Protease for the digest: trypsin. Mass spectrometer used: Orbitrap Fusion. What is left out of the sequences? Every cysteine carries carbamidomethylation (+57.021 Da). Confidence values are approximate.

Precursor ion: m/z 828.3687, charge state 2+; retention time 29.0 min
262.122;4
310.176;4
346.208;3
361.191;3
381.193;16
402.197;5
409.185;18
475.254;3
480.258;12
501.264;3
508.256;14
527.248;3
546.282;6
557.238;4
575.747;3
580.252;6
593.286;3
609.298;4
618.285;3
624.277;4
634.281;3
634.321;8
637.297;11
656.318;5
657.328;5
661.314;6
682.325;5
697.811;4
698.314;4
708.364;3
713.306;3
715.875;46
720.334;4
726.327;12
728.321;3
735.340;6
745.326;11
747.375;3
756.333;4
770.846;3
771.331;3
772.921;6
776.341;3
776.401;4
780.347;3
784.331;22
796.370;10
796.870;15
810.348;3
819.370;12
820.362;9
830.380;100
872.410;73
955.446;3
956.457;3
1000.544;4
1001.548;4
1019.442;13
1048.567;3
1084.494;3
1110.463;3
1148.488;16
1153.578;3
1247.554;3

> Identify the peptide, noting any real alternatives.
GFGFVEMPNDSEAQK
How sure: high

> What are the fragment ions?
m/z 346.21: y(3)
m/z 475.25: y(4)
m/z 1019.44: y(9)
m/z 1148.49: y(10)
m/z 1247.55: y(11)
m/z 624.28: y(11)++
m/z 697.81: y(12)++
m/z 726.33: y(13)++
m/z 262.12: b(3)
m/z 409.19: b(4)
m/z 508.26: b(5)
m/z 637.30: b(6)
m/z 381.19: a(4)
m/z 480.26: a(5)
m/z 609.30: a(6)
m/z 819.37: parent-H2O++
m/z 698.31: y(12)++ isotope

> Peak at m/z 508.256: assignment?
The annotation at m/z 508.256 is b(5), which stands for the first 5 residues (GFGFV), charge 1+.

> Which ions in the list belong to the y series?
y3, y4, y9, y10, y11, y12 and y13.

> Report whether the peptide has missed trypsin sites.
It has none.

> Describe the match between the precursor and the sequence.
theoretical_mz=828.3721; error=-4.1 ppm.